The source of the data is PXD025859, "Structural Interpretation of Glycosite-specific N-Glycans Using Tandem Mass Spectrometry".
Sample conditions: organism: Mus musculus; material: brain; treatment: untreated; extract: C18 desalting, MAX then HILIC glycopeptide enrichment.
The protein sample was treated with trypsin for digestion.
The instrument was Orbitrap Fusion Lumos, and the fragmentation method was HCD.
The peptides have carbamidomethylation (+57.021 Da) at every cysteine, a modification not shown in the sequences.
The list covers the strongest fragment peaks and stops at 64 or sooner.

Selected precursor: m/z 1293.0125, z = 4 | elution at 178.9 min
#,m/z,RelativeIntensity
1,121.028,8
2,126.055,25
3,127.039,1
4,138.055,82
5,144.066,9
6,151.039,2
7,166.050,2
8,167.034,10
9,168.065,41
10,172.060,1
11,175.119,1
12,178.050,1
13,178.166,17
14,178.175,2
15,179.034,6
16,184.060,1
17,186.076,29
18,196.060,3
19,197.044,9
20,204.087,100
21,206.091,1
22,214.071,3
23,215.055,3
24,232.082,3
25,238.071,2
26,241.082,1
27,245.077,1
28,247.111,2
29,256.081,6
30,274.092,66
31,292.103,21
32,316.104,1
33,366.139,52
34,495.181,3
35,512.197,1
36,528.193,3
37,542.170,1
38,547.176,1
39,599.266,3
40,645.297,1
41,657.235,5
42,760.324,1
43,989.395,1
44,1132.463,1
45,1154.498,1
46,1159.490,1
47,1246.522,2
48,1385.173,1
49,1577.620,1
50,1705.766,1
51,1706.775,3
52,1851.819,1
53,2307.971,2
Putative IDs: none found
Neutral mass: 5168.021 Da